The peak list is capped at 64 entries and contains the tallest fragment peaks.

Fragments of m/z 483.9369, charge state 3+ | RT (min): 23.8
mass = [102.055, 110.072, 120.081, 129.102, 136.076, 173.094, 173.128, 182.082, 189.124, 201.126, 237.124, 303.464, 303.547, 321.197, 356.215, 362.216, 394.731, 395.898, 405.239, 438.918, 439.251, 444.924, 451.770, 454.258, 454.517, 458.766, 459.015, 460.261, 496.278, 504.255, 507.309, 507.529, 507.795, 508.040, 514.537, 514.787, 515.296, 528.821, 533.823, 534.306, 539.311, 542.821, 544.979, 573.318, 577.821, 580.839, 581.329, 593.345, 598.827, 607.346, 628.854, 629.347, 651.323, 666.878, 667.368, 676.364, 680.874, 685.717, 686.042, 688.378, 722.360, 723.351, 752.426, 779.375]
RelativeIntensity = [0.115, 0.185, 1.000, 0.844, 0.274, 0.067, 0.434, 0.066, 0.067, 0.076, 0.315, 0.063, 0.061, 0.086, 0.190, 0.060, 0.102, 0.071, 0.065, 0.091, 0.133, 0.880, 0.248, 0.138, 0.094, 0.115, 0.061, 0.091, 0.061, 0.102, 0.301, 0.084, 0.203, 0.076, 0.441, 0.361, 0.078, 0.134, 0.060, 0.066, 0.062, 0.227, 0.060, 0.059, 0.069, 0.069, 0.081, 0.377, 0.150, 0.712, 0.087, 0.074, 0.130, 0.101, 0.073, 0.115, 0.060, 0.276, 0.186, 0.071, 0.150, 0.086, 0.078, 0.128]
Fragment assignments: 237.124 (y2), 321.197 (b5²⁺), 394.731 (b6²⁺), 507.309 (b8²⁺), 542.821 (b9²⁺), 607.346 (b10²⁺), 680.874 (b11²⁺), 533.823 (b9-H2O²⁺), 534.306 (b9-NH3²⁺), 598.827 (b10-NH3²⁺), 102.055 (immonium E), 120.081 (immonium F)
Best candidate: RLSQRFPKAEFA (99%)
Mods: none; Chemical formula: C66H104N20O17; Monoisotopic mass: 1448.7888 Da; Precursor mass error: +0.0 ppm; Matched intensity: 28%; Bond coverage: 6 of 11; Protein: Albumin (ALB, P02768)

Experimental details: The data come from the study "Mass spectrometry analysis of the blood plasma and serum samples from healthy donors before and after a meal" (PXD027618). The sample comes from Homo sapiens. Experimental condition: material: blood serum; clinical group: healthy; extract: endogenous peptides (below 10 kDa ultrafiltrate, C18 desalted). Enzyme field: none; sample not digested. The peptides were measured on Q Exactive HF.